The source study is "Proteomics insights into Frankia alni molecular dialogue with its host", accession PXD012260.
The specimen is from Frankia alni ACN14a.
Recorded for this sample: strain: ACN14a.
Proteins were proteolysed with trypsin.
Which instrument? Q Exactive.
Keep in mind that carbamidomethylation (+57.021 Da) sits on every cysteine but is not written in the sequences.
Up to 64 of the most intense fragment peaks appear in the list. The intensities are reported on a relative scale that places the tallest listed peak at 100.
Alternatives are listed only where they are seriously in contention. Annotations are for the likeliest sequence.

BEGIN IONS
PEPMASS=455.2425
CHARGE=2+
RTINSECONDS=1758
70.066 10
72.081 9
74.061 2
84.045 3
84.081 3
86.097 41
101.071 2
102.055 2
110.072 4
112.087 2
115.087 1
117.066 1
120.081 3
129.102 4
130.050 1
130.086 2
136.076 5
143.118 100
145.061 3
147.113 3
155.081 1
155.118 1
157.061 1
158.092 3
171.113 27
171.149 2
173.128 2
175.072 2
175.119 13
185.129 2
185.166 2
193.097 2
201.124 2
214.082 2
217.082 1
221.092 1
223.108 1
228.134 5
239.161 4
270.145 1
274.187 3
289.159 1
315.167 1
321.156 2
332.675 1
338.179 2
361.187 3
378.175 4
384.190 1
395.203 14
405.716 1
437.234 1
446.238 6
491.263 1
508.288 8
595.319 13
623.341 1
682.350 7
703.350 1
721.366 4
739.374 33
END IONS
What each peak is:
y1	175.119
y2	338.179
y3	395.203
y4	508.288
y5	595.319
y6	682.350
y7	739.374
b2	171.113
b3	228.134
b4	315.167
y1-NH3	158.092
y2-NH3	321.156
y3-NH3	378.175
y4-NH3	491.263
y5-H2O++	289.159
y6-H2O++	332.675
y7-H2O	721.366
y7-H2O++	361.187
b5-H2O	384.190
a2	143.118
precursor-H2O++	446.238
int(GS-CO)	117.066
int(GS)	145.061
int(SS-H2O)	157.061
int(SI-CO)	173.128
int(SS)	175.072
int(GY-CO)	193.097
int(SI)	201.124
int(GY)	221.092
imm L/I	86.097
imm R-NH3	112.087
imm Y	136.076
Putative peptide: GLGSSIGYR (0.99)
Modifications: none
Molecular formula: C39H64N12O13
Calculated mass: 908.4716 Da
Explained intensity: 81%
Bonds covered: 7 of 8
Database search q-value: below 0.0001
From protein: VWFA domain-containing protein (FRAAL2157, Q0RNT0)
Species: Frankia alni
Precursor neutral mass: 908.470 Da